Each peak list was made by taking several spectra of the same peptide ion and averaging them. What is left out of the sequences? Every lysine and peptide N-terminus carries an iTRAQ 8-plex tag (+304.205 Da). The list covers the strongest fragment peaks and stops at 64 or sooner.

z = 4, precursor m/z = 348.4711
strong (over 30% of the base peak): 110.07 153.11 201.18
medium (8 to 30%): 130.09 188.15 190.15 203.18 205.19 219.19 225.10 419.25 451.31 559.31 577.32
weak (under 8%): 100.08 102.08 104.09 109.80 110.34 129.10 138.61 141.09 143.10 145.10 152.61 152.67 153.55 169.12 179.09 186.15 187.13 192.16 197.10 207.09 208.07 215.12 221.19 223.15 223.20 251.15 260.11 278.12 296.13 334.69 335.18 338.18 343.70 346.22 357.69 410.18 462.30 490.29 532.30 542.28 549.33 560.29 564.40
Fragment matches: 110.07 (imm H), 577.32 (b3), 419.25 (b1), 559.31 (b3-H2O), 451.31 (y1), 490.29 (b2), 560.29 (b3-NH3), 296.13 (ASH internal), 357.69 (b4++), 564.40 (y2), 338.18 (SHL internal), 278.12 (ASH-H2O internal), 549.33 (a3), 462.30 (a2)
Peptide matches:
* NASHLLK, 99%
Matched intensity: 35%
Bond coverage: 6 of 6
Residues the ladder does not order: none

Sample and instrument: In terms of species, the sample is from Arabidopsis thaliana. Fragmentation: HCD.